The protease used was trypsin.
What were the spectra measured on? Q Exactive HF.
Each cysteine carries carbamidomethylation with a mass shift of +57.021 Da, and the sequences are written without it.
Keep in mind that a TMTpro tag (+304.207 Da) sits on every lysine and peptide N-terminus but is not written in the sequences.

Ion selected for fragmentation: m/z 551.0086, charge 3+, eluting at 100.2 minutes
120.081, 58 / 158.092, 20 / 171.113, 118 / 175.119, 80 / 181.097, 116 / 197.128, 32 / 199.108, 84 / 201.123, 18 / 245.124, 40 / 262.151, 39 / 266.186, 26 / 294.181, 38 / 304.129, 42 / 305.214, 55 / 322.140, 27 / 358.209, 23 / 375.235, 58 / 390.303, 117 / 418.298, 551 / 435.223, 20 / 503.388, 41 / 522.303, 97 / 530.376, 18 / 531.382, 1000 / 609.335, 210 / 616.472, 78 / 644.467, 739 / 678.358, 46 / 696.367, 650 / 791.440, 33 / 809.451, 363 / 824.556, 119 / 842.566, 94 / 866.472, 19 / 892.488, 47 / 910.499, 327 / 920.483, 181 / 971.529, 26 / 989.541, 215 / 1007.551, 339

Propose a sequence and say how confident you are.
ILLPTLSSFISR (very high)

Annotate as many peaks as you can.
120.081	F immonium
158.092	y1-NH3
171.113	internal PT-CO
175.119	y1
181.097	internal PT-H2O
199.108	internal PT
201.123	internal LS
245.124	y2-NH3
262.151	y2
304.129	internal SSF-H2O
305.214	cleaved tag
322.140	internal SSF
358.209	y3-NH3
375.235	y3
390.303	a1
418.298	b1
435.223	internal LSSF
503.388	a2
522.303	y4
531.382	b2
609.335	y5
616.472	a3
644.467	b3
678.358	y6-H2O
696.367	y6
791.440	y7-H2O
809.451	y7
824.556	b5-H2O
842.566	b5
892.488	y8-H2O
910.499	y8
989.541	y9-H2O
1007.551	y9